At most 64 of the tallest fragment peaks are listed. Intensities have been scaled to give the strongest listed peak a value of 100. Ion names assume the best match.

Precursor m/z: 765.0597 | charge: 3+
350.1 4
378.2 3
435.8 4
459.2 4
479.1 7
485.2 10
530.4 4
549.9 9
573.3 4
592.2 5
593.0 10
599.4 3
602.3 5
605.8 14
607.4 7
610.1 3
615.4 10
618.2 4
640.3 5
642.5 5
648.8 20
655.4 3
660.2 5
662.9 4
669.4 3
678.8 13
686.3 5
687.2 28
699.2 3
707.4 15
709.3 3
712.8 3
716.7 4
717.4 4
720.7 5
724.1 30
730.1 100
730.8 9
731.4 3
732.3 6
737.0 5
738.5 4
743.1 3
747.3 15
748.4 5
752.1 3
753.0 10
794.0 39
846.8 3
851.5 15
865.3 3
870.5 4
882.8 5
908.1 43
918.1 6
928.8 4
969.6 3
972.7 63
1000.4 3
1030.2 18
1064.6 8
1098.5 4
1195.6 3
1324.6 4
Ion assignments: y3 = 350.1, b6++ = 435.8, y4 = 479.1, b7++ = 485.2, b3 = 530.4, b8++ = 549.9, y5 = 592.2, b12+++ = 605.8, b9++ = 615.4, b13+++ = 648.8, y9++ = 662.9, b14+++ = 687.2, y6 = 707.4, b15+++ = 730.1, b5-NH3 = 738.5, b10++ = 794.0, b11++ = 851.5, b6 = 870.5, b12++ = 908.1, y14++ = 918.1, b7 = 969.6, b13++ = 972.7, b14++ = 1030.2, y7 = 1064.6, b8 = 1098.5, y8 = 1195.6, y9 = 1324.6
Peptide call: TK[+229.1629]APQDVEMK[+229.1629]DLEDES - 99%
PTMs: a TMT 6/10/11-plex tag on K2 and a TMT 6/10/11-plex tag on K10
Precursor mass error: +0.5 ppm
Matched intensity: 68%
Protein match: Uncharacterized protein C11orf98 (C11orf98, E9PRG8)
Neutral mass: 2292.157 Da
Order not fixed by the main ion series: T1-K2, P4-D6

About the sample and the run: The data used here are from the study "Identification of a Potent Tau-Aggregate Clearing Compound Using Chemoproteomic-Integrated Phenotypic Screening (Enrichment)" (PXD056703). Sample source (organism): Homo sapiens. Experimental condition: strain: SH-SY5Y; material: cell lysate; extract: streptavidin enrichment of probe-labelled proteins. The peptides come from proteins digested with trypsin. MS instrument: Orbitrap Fusion Lumos | fragmentation: CID. Fragments were measured at unit resolution, so match them within 0.5 m/z.